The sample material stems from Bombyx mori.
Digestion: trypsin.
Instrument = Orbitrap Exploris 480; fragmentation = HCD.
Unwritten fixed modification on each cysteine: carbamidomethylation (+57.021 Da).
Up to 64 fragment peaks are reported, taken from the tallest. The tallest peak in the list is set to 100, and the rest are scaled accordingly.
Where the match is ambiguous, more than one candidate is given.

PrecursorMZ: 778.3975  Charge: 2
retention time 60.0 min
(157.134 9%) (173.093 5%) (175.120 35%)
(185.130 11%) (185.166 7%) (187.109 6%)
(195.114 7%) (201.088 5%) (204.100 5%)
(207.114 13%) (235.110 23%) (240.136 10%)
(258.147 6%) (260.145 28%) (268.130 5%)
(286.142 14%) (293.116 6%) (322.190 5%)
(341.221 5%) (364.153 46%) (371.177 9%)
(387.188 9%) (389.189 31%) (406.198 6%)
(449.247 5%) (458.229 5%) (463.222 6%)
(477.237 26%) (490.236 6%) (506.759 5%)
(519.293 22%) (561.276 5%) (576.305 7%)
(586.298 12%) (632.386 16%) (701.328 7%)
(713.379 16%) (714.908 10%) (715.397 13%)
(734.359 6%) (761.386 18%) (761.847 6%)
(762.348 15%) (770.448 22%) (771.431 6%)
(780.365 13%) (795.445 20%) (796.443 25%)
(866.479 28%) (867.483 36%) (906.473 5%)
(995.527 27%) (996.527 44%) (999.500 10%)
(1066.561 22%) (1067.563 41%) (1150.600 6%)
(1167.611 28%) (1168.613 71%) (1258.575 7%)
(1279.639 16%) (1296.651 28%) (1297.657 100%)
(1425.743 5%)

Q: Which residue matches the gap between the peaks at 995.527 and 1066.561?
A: The difference is 71.034, which corresponds to alanine (A), residue mass 71.037.

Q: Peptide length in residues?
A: 14 residues in total.

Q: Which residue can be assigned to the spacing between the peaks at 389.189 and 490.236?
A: The difference is 101.047, which corresponds to threonine (T), residue mass 101.048.

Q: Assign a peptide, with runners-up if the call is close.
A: MKETAEAYLGSTVR - 99%

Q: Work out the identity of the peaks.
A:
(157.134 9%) [?] (173.093 5%) [?] (175.120 35%) [y1+]
(185.130 11%) [?] (185.166 7%) [?] (187.109 6%) [?]
(195.114 7%) [?] (201.088 5%) [?] (204.100 5%) [?]
(207.114 13%) [?] (235.110 23%) [?] (240.136 10%) [internal LGS-H2O]
(258.147 6%) [internal LGS] (260.145 28%) [b2+] (268.130 5%) [?]
(286.142 14%) [?] (293.116 6%) [?] (322.190 5%) [?]
(341.221 5%) [?] (364.153 46%) [internal EAY] (371.177 9%) [b3-H2O+]
(387.188 9%) [?] (389.189 31%) [b3+] (406.198 6%) [?]
(449.247 5%) [?] (458.229 5%) [?] (463.222 6%) [?]
(477.237 26%) [internal EAYL] (490.236 6%) [b4+] (506.759 5%) [?]
(519.293 22%) [y5+] (561.276 5%) [b5+] (576.305 7%) [?]
(586.298 12%) [?] (632.386 16%) [?] (701.328 7%) [?]
(713.379 16%) [?] (714.908 10%) [?] (715.397 13%) [?]
(734.359 6%) [?] (761.386 18%) [?] (761.847 6%) [?]
(762.348 15%) [?] (770.448 22%) [?] (771.431 6%) [?]
(780.365 13%) [?] (795.445 20%) [y7+] (796.443 25%) [?]
(866.479 28%) [y8+] (867.483 36%) [?] (906.473 5%) [?]
(995.527 27%) [y9+] (996.527 44%) [?] (999.500 10%) [?]
(1066.561 22%) [y10+] (1067.563 41%) [?] (1150.600 6%) [?]
(1167.611 28%) [y11+] (1168.613 71%) [?] (1258.575 7%) [?]
(1279.639 16%) [y12-NH3+] (1296.651 28%) [y12+] (1297.657 100%) [?]
(1425.743 5%) [?]